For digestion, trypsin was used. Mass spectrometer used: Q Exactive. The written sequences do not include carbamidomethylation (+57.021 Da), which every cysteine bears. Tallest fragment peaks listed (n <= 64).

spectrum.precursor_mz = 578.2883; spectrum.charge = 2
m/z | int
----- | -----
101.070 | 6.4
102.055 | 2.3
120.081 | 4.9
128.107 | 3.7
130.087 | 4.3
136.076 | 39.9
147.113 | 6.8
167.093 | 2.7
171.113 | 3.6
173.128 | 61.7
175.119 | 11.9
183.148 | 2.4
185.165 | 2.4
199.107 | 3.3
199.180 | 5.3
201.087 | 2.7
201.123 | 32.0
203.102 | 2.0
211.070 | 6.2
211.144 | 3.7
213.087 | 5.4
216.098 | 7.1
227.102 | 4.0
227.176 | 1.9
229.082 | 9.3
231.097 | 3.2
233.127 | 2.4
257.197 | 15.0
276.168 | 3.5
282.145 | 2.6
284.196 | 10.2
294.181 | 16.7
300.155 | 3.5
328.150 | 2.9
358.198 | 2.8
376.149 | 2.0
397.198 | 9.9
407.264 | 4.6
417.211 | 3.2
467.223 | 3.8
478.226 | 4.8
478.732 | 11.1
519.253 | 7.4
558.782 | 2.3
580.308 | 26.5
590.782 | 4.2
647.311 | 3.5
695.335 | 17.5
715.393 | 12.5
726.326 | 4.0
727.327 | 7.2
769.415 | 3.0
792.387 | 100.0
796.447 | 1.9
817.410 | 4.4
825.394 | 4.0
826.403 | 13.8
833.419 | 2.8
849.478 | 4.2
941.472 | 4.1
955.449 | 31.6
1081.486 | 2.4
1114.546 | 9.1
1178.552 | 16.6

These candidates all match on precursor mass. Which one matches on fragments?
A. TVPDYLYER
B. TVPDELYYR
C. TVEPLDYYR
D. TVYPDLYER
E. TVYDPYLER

Best fit: D
Matched b and y ions: 6 for A, 4 for B, 5 for C, 8 for D and 6 for E.

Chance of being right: 0.99
Assignments:
102.055	immonium E
136.076	immonium Y
173.128	a2
175.119	y1
201.123	b2
213.087	internal PD
282.145	y4-NH3(2+)
376.149	internal YPD
467.223	y3
478.226	y7(2+)
519.253	y8-NH3(2+)
580.308	y4
695.335	y5
792.387	y6
955.449	y7